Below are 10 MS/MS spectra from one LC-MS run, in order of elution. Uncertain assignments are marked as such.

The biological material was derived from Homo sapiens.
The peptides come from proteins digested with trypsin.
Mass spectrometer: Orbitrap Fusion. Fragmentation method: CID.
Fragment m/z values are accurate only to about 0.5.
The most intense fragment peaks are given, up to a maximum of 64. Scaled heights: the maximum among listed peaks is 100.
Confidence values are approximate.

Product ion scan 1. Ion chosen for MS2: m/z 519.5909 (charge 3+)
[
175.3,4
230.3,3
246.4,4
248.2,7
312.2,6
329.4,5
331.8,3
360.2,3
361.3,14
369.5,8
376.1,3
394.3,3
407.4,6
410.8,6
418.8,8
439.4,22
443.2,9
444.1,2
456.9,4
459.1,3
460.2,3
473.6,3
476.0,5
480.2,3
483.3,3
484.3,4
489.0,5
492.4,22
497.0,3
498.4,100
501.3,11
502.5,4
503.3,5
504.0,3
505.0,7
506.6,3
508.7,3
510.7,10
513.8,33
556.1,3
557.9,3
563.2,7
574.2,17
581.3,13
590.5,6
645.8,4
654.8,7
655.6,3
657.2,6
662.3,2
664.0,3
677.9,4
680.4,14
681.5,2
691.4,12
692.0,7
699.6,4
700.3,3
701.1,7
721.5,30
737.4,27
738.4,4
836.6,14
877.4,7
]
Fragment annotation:
ion	m/z
y1	175.3
y2	312.2
y3	443.2
y4	574.2
y5	721.5
y5²⁺	361.3
y7	877.4
y7²⁺	439.4
b2	480.2
b3	581.3
b4	680.4
b5	737.4
b5²⁺	369.5
b6	836.6
b7²⁺	492.4
parent-H2O³⁺	513.8
y3+i	444.1
b4+i	681.5
b5+i	738.4
Peptide matches:
1. (tmt)-SYTVGVM(ox)MMHR 0.55
2. (tmt)-SYTVGVMM(ox)MHR 0.30
3. (tmt)-SYTVGVMMM(ox)HR 0.10
The site of the modification is ambiguous.

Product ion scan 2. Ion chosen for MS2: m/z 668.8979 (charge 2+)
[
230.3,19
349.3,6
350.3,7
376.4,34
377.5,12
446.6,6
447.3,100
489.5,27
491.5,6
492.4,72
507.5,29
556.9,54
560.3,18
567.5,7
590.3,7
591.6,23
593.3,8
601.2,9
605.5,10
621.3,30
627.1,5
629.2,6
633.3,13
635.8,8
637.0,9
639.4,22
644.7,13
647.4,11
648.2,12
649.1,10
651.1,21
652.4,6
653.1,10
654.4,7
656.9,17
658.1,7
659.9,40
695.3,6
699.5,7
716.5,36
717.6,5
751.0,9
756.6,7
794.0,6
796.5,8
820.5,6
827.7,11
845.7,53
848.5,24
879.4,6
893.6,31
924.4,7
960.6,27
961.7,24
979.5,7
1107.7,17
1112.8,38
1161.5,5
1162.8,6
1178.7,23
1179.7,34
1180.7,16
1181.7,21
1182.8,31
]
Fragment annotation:
ion	m/z
y1	376.4
y2	489.5
y4	716.5
y5	845.7
y6	960.6
b2	492.4
b3	621.3
b5	848.5
y4-NH3	699.5
y5-H2O	827.7
a1	349.3
a3	593.3
a5	820.5
parent-H2O²⁺	659.9
y4+i	717.6
Peptide matches:
1. (tmt)-FDEGK(ac)LK(tmt) 0.99

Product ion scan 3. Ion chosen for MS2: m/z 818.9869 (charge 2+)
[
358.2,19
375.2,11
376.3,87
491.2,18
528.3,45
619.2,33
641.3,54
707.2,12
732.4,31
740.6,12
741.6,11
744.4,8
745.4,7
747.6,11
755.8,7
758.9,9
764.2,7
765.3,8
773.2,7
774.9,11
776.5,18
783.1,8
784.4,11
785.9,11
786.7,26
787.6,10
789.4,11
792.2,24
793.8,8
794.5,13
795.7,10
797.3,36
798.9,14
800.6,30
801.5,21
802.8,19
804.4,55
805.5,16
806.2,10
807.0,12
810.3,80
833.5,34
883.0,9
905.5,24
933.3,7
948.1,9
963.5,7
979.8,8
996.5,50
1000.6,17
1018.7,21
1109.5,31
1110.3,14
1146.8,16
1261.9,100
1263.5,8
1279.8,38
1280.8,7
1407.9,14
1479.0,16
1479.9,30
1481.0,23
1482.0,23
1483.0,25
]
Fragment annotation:
ion	m/z
y1	376.3
y2	491.2
y3	619.2
y4	732.4
y5	833.5
y6	996.5
y7	1109.5
y8	1279.8
b1	358.2
b2	528.3
b3	641.3
b4	804.4
b5	905.5
b6	1018.7
b7	1146.8
b6-H2O	1000.6
a4	776.5
parent-H2O²⁺	810.3
b4+i	805.5
y8+i	1280.8
Peptide matches:
1. (tmt)-QK(ac)LYTLQDK(tmt) 0.99

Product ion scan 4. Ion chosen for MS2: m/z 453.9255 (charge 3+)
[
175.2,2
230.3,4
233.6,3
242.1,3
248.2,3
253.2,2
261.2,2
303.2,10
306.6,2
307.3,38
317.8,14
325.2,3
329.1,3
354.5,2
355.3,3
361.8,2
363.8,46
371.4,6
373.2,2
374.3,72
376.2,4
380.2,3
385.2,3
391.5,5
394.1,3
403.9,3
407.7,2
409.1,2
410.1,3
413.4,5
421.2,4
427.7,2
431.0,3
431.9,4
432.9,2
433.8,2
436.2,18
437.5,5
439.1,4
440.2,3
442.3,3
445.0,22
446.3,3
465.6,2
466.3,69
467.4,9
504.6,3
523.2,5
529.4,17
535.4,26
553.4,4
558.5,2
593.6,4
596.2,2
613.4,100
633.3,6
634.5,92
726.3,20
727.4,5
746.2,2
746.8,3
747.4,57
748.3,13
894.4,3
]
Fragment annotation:
ion	m/z
y1	175.2
y2	303.2
y3	466.3
y4	613.4
y4²⁺	307.3
y5	726.3
y5²⁺	363.8
y6²⁺	413.4
b3	535.4
b4	634.5
b4²⁺	317.8
b5	747.4
b5²⁺	374.3
b6	894.4
b7²⁺	529.4
y3+i	467.4
y5+i	727.4
b5+i	748.3
Peptide matches:
1. (tmt)-AAYVLFYQR 0.99

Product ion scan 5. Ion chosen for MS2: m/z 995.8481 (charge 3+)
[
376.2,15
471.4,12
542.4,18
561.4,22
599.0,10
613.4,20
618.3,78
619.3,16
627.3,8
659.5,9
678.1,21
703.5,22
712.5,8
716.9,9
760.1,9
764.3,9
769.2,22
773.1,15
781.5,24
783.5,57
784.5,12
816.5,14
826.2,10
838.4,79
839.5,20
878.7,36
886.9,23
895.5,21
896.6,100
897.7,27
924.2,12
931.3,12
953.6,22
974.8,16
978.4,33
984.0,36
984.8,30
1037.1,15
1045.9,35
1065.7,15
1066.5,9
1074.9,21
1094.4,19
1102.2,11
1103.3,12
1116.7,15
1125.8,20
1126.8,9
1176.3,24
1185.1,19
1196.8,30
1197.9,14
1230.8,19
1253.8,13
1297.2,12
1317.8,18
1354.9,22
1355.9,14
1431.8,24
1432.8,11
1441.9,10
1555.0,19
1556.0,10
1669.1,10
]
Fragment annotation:
ion	m/z
y1	376.2
y3	561.4
y4	618.3
y5	781.5
y6	838.4
y8	1116.7
y9	1230.8
y10	1317.8
y10²⁺	659.5
y11	1431.8
y12²⁺	773.1
y13²⁺	816.5
y15²⁺	895.5
y16²⁺	931.3
y19²⁺	1045.9
y20²⁺	1102.2
b2	471.4
b3	542.4
b4	613.4
b5	783.5
b6	896.6
b7	953.6
b9	1125.8
b10	1196.8
b10²⁺	599.0
b11	1253.8
b12	1354.9
b12²⁺	678.1
b13	1441.9
b14	1555.0
b15	1669.1
b16²⁺	878.7
b19²⁺	1074.9
b20²⁺	1103.3
b21²⁺	1185.1
b13-H2O²⁺	712.5
b14-H2O²⁺	769.2
b15-H2O²⁺	826.2
b18-H2O²⁺	984.0
b19-H2O²⁺	1065.7
y4+i	619.3
b5+i	784.5
y6+i	839.5
b6+i	897.7
b9+i	1126.8
b10+i	1197.9
b12+i	1355.9
y11+i	1432.8
b14+i	1556.0
Peptide matches:
1. (tmt)-QIAAK(ac)IGGDAGTSLNSNDYGYGGQK(tmt) 0.99

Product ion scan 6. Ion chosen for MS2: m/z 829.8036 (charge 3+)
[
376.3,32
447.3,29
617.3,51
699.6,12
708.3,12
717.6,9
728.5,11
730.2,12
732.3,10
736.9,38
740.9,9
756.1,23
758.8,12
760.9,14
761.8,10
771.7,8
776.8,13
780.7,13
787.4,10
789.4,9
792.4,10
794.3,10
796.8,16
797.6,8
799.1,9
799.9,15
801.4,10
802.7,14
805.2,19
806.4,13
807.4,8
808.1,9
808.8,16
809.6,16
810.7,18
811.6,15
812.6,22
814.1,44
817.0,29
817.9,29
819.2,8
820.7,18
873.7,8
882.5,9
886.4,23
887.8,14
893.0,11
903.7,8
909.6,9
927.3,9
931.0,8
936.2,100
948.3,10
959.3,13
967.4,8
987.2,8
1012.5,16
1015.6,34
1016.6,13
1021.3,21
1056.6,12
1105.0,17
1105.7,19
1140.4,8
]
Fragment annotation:
ion	m/z
y1	376.3
y2	447.3
y3	617.3
y11²⁺	736.9
y12²⁺	801.4
b5	787.4
b7	1015.6
b11²⁺	708.3
b15²⁺	936.2
b16²⁺	1021.3
b17²⁺	1056.6
b12-H2O²⁺	756.1
b6 or b14²⁺	886.4
b7+i	1016.6
Peptide matches:
1. (tmt)-TITLEVEPSDTIENVK(ac)AK(tmt) 0.90

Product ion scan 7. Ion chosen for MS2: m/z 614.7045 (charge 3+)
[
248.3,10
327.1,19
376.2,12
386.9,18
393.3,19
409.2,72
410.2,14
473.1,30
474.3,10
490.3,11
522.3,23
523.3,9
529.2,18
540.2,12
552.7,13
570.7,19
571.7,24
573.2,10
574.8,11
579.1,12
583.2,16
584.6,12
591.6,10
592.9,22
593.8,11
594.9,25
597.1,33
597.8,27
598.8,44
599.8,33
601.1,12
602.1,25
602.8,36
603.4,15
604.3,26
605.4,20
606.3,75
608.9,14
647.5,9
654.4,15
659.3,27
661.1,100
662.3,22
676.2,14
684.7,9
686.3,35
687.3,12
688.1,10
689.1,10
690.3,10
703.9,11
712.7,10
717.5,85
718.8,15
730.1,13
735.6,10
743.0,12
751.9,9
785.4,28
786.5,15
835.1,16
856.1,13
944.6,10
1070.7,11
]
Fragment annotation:
ion	m/z
y3	409.2
y4	522.3
y5	659.3
y8	944.6
y8²⁺	473.1
y9²⁺	529.2
y10²⁺	579.1
b3	573.2
b4	686.3
b5	785.4
b8	1070.7
b10²⁺	661.1
b11²⁺	717.5
parent-H2O³⁺	608.9
y3+i	410.2
y4+i	523.3
b4+i	687.3
b5+i	786.5
Peptide matches:
1. (tmt)-MLVLVLGDLHIPHR 0.99

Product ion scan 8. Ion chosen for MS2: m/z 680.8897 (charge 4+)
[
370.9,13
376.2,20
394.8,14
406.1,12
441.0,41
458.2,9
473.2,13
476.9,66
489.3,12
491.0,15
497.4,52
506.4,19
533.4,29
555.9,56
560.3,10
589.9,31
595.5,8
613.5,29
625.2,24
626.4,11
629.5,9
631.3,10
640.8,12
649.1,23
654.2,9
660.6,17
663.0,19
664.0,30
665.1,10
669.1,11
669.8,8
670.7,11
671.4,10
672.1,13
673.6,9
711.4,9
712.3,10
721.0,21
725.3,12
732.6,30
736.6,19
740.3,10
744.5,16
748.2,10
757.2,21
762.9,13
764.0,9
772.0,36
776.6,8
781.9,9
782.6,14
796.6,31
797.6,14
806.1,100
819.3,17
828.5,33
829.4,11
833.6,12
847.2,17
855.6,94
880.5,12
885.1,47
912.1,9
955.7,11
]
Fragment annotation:
ion	m/z
y1	376.2
y2	473.2
y6²⁺	476.9
y8²⁺	589.9
y11²⁺	732.6
y12²⁺	806.1
y13²⁺	855.6
y14²⁺	912.1
y15²⁺	955.7
b2	458.2
b5	740.3
b10²⁺	629.5
b12²⁺	736.6
b13²⁺	772.0
b14²⁺	828.5
b15²⁺	885.1
Peptide matches:
1. (tmt)-DIPGQASLVFDVALLDLHNPK(tmt) 0.99

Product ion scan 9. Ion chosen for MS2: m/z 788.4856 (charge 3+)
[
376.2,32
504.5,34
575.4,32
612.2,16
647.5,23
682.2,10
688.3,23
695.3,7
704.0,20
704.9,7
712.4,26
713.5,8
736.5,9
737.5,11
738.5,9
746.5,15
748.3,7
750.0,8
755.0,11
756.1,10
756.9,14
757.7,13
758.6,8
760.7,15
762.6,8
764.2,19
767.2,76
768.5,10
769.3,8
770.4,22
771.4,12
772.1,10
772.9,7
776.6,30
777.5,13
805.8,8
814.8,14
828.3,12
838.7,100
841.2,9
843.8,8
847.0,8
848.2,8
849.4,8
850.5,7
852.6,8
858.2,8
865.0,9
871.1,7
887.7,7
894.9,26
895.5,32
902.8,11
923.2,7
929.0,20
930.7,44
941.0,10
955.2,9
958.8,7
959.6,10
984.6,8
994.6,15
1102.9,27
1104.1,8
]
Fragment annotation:
ion	m/z
y1	376.2
y2	504.5
y3	575.4
y4	688.3
b5	712.4
b11²⁺	647.5
b12²⁺	704.0
b14²⁺	838.7
b15²⁺	895.5
b16²⁺	930.7
b17²⁺	994.6
y5-NH3	770.4
b10²⁺ or y15-H2O³⁺	612.2
b5+i	713.5
y5-NH3+i	771.4
Peptide matches:
1. (tmt)-NPASLPLTQAALK(ac)VLAQK(tmt) 0.90

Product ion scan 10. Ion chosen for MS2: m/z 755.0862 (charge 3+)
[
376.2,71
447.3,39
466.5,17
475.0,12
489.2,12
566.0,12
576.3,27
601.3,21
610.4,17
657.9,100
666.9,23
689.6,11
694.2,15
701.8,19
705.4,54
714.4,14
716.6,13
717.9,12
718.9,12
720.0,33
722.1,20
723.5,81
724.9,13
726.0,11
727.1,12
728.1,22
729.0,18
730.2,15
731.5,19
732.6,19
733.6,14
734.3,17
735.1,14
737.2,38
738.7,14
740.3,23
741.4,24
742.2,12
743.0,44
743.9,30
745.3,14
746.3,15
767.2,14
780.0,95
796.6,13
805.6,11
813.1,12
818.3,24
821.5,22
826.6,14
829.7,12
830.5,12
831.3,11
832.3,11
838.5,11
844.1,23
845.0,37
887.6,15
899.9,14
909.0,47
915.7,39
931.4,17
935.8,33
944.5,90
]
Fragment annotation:
ion	m/z
y1	376.2
y2	447.3
y3	576.3
y4	705.4
y6	931.4
b5	746.3
b9²⁺	610.4
b10²⁺	666.9
b11²⁺	723.5
b12²⁺	780.0
b14²⁺	909.0
b15²⁺	944.5
b10-H2O²⁺	657.9
Peptide matches:
1. (tmt)-QDAAMK(ac)AMTILLEEAK(tmt) 0.99